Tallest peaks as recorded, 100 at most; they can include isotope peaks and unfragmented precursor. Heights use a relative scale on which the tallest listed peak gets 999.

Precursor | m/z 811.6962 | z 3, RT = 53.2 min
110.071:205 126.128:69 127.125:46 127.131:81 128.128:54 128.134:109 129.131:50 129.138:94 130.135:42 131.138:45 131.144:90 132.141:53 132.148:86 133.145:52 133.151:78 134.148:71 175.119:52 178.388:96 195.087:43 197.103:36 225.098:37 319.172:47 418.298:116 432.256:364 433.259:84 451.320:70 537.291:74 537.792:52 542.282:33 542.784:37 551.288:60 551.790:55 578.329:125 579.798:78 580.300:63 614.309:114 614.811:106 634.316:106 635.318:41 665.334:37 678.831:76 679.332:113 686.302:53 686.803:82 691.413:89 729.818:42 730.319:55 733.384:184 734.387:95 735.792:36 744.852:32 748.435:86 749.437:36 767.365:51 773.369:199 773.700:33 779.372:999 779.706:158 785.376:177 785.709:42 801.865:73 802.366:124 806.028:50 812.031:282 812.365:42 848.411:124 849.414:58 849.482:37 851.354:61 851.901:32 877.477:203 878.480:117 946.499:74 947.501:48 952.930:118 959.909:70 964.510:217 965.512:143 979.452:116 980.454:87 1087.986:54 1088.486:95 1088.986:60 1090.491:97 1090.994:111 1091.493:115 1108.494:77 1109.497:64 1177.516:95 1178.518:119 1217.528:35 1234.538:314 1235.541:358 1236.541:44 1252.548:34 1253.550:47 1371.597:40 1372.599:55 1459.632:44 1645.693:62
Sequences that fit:
- (+304.21)-IC(+57.02)IGESHGS(+79.97)EMDVSDLGSR: very high
Mods: a TMTpro tag on the N-terminus, carbamidomethylation on C2 and phosphorylation on S9 | Formula: C89[13C]7H159N26[15N]2O39PS2 | Precursor mass error: -0.3 ppm | Explained intensity: 67% | Bonds covered: 16 of 18 | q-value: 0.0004 | Source protein: Single Ig IL-1-related receptor (Sigirr, Q9JLZ8) | Residues: 374-392 | Order not fixed by the main ion series: S14-D15, G17-S18
Marked peaks:
110.071	Imm-H
126.128	tag reporter
127.125	tag reporter
127.131	tag reporter
128.128	tag reporter
128.134	tag reporter
129.131	tag reporter
129.138	tag reporter
130.135	tag reporter
131.138	tag reporter
131.144	tag reporter
132.141	tag reporter
132.148	tag reporter
133.145	tag reporter
133.151	tag reporter
134.148	tag reporter
175.119	y1
195.087	int. HG
197.103	int. SH-CO
225.098	int. SH
319.172	y3
418.298	b1
432.256	y4
433.259	y4 iso1
542.282	b7-H2O^2
542.784	b7-H2O^2 iso1
551.288	b7^2
551.790	b7^2 iso1
578.329	b2
579.798	b8^2
580.300	b8^2 iso1
614.309	b9-H3PO4^2
614.811	b9-H3PO4^2 iso1
634.316	y6
635.318	y6 iso1
678.831	b10-H3PO4^2
679.332	b10-H3PO4^2 iso1
686.302	y13-H3PO4^2
686.803	y13-H3PO4^2 iso1
691.413	b3
729.818	y14-H3PO4^2
730.319	y14-H3PO4^2 iso1
733.384	y7
734.387	y7 iso1
748.435	b4
749.437	b4 iso1
801.865	b12-H3PO4^2
802.366	b12-H3PO4^2 iso1
806.028	precursor-NH3^3
848.411	y8
849.414	y8 iso1
849.482	a5
877.477	b5
878.480	b5 iso1
946.499	b6-H2O
947.501	b6-H2O iso1
964.510	b6
965.512	b6 iso1
979.452	y9
980.454	y9 iso1
1090.491	y10-H2O
1091.493	y10-H2O iso1
1108.494	y10
1109.497	y10 iso1
1177.516	y11-H3PO4
1178.518	y11-H3PO4 iso1
1234.538	y12-H3PO4
1235.541	y12-H3PO4 iso1
1236.541	y12-H3PO4 iso2
1371.597	y13-H3PO4
1372.599	y13-H3PO4 iso1

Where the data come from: Species sampled: Mus musculus. Conditions of this sample: strain: Collaborative Cross strains (mixed in multiplex); material: kidney; treatment: fasted 6 hours; extract: Fe-NTA phosphopeptide enrichment; multiplexed samples: male and female mice of 58 Collaborative Cross strains plus pooled reference. Digestion enzyme: trypsin. Fragmentation: HCD.